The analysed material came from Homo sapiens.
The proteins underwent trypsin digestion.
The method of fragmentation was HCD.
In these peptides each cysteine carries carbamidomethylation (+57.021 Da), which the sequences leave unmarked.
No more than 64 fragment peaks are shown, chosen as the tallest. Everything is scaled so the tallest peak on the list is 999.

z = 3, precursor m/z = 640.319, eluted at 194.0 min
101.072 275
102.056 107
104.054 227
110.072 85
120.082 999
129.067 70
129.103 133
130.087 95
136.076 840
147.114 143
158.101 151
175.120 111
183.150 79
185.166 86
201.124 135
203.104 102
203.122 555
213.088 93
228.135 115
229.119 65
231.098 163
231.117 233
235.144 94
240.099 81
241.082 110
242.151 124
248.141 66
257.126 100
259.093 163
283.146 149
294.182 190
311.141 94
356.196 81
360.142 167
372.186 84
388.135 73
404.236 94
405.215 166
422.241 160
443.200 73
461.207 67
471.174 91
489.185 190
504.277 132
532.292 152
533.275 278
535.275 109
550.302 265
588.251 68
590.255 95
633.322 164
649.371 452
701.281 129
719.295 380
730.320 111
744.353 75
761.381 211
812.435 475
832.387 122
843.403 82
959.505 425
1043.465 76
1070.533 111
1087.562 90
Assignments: 101.072 immonium Q, 102.056 immonium E, 104.054 immonium M, 120.082 immonium F, 129.103 y(1)-H2O, 130.087 y(1)-NH3, 136.076 immonium Y, 147.114 y(1), 201.124 internal VT, 203.104 internal TE-CO, 203.122 a(2), 213.088 internal TE-H2O, 228.135 internal VQ, 231.098 internal TE, 231.117 b(2), 241.082 internal EE-H2O, 242.151 internal IQ, 257.126 internal QQ, 259.093 internal EE, 283.146 internal FY-CO, 294.182 y(2), 311.141 internal FY, 356.196 internal VQQ, 360.142 internal TEE, 388.135 internal EEE, 405.215 y(3)-NH3, 422.241 y(3), 443.200 b(4)-H2O, 461.207 b(4), 489.185 internal TEEE, 532.292 y(4)-H2O, 533.275 y(4)-NH3, 550.302 y(4), 590.255 b(5), 649.371 y(5), 701.281 b(6)-H2O, 719.295 b(6), 812.435 y(6), 832.387 b(7), 959.505 y(7), 1070.533 y(8)-NH3, 1087.562 y(8)
Peptide: MVTEEEIQFYVQQFK
Confidence: confident
Competing matches: none close
Modifications: none
Intensity explained: 81%
Bond coverage: 12 of 14
Protein: Bifunctional epoxide hydrolase 2 (EPHX2, P34913)
Location: 441-455
Observed mass: 1917.935 Da